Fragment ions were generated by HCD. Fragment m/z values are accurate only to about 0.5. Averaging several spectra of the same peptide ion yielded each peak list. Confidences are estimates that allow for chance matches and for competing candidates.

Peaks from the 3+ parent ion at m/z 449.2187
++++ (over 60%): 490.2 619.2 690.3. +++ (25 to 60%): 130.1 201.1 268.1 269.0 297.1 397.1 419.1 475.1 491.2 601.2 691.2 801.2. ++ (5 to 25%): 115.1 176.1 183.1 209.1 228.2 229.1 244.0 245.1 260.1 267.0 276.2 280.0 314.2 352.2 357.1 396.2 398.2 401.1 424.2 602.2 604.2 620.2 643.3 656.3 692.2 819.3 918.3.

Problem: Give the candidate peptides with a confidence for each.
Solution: MKPAVEAEADER
Chance of being right: 99%

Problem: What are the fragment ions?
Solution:
mz,ion
419.1,y3
490.2,y4
619.2,y5
690.3,y6
819.3,y7
918.3,y8
260.1,b2
357.1,b3
656.3,b6
601.2,y5-H2O
801.2,y7-H2O
401.1,y3-H2O or y7-H2O++
491.2,y4 isotope
620.2,y5 isotope
691.2,y6 isotope

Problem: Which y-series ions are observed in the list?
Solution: y3, y4, y5, y6, y7 and y8.